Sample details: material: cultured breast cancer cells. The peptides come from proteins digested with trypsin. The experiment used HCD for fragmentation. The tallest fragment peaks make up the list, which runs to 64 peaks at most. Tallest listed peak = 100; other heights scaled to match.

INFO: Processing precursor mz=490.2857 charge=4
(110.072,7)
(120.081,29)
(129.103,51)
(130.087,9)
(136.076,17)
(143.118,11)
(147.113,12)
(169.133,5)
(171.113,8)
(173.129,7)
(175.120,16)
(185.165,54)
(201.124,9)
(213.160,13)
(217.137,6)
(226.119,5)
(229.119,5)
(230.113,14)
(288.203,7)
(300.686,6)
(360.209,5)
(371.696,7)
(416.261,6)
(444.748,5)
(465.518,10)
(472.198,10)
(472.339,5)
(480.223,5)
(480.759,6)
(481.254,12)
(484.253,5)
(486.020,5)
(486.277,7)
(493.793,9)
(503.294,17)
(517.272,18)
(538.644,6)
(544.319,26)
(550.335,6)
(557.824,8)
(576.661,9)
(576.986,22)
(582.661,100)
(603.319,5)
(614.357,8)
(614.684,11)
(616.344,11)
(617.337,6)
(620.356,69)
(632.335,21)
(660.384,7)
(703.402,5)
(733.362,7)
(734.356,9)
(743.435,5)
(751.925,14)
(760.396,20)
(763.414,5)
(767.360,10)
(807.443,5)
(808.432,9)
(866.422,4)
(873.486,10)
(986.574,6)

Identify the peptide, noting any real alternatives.
VIDKLRFPTKQESQLR, very high

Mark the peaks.
120.081 = imm(F); 175.120 = y1; 185.165 = a2; 201.124 = internal ID-CO; 213.160 = b2; 229.119 = internal ID; 288.203 = y2; 371.696 = y6-H2O++; 416.261 = y3; 444.748 = y7++; 465.518 = y15++++; 503.294 = y4; 544.319 = y13+++; 582.661 = y14+++; 617.337 = y10++; 620.356 = y15+++; 632.335 = y5; 751.925 = y12++; 760.396 = y6; 873.486 = y14++